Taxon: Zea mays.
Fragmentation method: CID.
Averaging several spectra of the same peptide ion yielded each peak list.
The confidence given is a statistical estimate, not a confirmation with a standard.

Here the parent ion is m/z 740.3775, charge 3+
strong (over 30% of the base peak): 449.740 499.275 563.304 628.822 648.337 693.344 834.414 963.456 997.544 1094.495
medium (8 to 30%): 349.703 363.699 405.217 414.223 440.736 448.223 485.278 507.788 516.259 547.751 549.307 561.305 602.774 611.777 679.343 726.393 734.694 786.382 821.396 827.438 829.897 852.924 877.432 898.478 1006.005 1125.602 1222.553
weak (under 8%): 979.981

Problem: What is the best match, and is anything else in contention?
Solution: AHAVHPITAVQMEWSLWSR
P(correct): 99%

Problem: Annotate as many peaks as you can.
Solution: 834.414: y6; 563.304: b11^2; 648.337: y5; 963.456: y7; 693.344: b13^2; 1094.495: y8; 997.544: b10; 449.740: b9^2; 499.275: b10^2; 628.822: b12^2; 561.305: y4; 448.223: y3; 898.478: b9; 516.259: b5; 734.694: precursor-NH3^3; 1222.553: y9; 786.382: b14^2; 726.393: b7; 1125.602: b11; 440.736: b9-H2O^2; 611.777: y9^2; 602.774: y9-H2O^2; 414.223: b8^2; 829.897: b15^2; 1006.005: y17^2; 363.699: b7^2; 877.432: b16-H2O^2; 827.438: b8; 547.751: y8^2; 405.217: b8-H2O^2

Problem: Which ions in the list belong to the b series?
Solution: b5, b7, b8, b9, b10, b11, b12, b13, b14 and b15.

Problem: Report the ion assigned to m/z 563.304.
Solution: Peak at m/z 563.304, assigned b11^2: the first 11 residues (AHAVHPITAVQ), charge 2+.

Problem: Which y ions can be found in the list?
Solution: y3, y4, y5, y6, y7, y8, y9 and y17.